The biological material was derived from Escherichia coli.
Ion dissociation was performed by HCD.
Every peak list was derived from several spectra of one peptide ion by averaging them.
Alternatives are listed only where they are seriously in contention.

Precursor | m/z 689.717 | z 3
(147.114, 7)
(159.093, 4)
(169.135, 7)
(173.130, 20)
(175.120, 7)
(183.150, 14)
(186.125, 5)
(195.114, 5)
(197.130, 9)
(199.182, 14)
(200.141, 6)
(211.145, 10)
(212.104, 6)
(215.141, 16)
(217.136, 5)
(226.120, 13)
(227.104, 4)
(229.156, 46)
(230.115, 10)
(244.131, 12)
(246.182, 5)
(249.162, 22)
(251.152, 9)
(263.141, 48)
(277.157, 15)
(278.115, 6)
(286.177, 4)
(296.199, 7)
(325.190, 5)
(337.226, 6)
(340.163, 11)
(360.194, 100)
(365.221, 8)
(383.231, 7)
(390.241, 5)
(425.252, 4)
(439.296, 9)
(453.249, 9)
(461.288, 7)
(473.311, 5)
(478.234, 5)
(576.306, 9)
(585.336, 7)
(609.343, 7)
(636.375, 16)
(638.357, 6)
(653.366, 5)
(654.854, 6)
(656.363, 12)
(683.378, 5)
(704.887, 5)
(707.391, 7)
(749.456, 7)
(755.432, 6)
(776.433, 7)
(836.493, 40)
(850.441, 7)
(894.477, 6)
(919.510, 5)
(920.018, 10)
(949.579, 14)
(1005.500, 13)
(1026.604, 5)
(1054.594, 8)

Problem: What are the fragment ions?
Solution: 147.114 -> y1, 229.156 -> y2-NH3, 246.182 -> y2, 249.162 -> a2, 277.157 -> b2, 390.241 -> b3, 473.311 -> y4, 478.234 -> int(SLYN), 576.306 -> b5, 636.375 -> y5, 749.456 -> y6, 836.493 -> y7, 949.579 -> y8, 1005.500 -> b9

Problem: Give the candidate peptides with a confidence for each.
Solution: YILADINSDLISLYNIVK, probability 99%

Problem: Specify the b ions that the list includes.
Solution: b2, b3, b5 and b9.

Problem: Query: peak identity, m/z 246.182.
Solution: m/z 246.182 is labelled y2, which refers to the last 2 residues (VK), charge 1+.